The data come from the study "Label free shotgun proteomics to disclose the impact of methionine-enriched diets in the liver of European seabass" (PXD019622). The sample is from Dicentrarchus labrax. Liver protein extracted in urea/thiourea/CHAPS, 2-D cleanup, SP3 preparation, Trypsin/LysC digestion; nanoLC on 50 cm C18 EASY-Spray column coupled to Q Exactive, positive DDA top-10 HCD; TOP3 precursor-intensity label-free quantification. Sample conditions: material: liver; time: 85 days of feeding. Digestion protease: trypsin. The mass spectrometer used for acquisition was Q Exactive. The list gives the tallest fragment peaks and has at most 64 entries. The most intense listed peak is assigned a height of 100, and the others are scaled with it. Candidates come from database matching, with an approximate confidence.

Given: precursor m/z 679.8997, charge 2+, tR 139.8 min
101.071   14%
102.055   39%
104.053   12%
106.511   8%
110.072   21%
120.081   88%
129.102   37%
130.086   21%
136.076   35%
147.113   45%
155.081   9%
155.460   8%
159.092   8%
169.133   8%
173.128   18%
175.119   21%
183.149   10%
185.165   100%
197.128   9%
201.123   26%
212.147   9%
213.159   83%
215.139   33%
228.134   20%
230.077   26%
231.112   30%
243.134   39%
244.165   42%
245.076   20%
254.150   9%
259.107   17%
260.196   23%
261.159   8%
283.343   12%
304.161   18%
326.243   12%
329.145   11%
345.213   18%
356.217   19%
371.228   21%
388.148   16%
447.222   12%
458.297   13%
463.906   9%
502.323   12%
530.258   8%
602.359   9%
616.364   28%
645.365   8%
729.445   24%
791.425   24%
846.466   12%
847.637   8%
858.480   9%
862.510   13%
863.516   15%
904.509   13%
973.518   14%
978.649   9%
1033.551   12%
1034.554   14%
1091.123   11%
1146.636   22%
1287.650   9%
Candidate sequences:
1. IVLELFADITPK, 0.99
Molecular formula: C65H107N13O18
Calculated mass: 1357.7857 Da
Share of listed intensity explained: 46%
Bond coverage: 8 of 11
Source protein: Peptidyl-prolyl cis-trans isomerase D (ppid, A0A8P4K9Z1)
Protein positions: 32-43
Precursor neutral mass: 1357.785 Da
Matched peaks:
imm(E)	102.055
imm(F)	120.081
y1-H2O	129.102
y1-NH3	130.086
y1	147.113
a2	185.165
b2	213.159
y2	244.165
b3	326.243
y3	345.213
LEL internal	356.217
LFAD internal	447.222
y4	458.297
y7	791.425
y8	904.509
y9	1033.551
y9 13C	1034.554
y10	1146.636